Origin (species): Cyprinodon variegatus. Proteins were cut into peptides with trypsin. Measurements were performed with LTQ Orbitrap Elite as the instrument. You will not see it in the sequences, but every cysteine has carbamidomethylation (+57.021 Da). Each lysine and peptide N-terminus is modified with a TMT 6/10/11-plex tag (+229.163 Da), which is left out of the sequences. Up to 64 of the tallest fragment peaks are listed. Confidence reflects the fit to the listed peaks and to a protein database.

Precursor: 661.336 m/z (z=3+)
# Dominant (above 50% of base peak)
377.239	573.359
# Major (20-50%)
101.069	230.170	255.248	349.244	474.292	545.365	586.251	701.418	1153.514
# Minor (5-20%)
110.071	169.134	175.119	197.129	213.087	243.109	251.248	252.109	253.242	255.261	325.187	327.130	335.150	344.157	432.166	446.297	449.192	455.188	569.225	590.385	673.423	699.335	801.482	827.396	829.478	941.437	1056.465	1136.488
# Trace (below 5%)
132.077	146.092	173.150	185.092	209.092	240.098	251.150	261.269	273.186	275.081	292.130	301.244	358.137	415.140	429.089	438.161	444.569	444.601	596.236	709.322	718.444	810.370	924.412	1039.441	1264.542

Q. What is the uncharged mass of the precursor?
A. Mass (neutral) 1980.986 Da, computed as (m/z − 1.00728) × 3.

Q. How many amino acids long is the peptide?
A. Residues: 14.

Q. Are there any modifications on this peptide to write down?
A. No, none.

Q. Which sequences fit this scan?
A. FPVQQPDNQIHNCR - firm, 99%

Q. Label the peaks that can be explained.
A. Q immonium 101.069, H immonium 110.071, int(PV-CO) 169.134, y1 175.119, int(PD-CO) 185.092, int(PV) 197.129, int(PD) 213.087, cleaved tag 230.170, int(NQ) 243.109, int(IH) 251.150, int(HN) 252.109, int(NC) 275.081, int(PVQ) 325.187, int(PDN) 327.130, y2 335.150, a1 349.244, int(DNQ) 358.137, b1 377.239, y3-NH3 432.166, a2 446.297, y3 449.192, int(QPDN) 455.188, b2 474.292, a3 545.365, y4-NH3 569.225, b3 573.359, y4 586.251, a4 673.423, y5 699.335, b4 701.418, a5 801.482, y6-NH3 810.370, y6 827.396, b5 829.478, y7-NH3 924.412, y7 941.437, y8-NH3 1039.441, y8 1056.465, y9-NH3 1136.488, y9 1153.514, y10-NH3 1264.542

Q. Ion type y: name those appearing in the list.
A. y1, y2, y3, y4, y5, y6, y7, y8 and y9.

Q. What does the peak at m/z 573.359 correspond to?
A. Ion: b3. m/z: 573.359. Corresponds to the first 3 residues (FPV), charge 1+.

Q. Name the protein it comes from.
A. Mitochondrial amidoxime-reducing component 1-like (A0A3Q2DTL8), residues 128 to 141.

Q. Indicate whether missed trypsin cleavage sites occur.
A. No missed cleavages.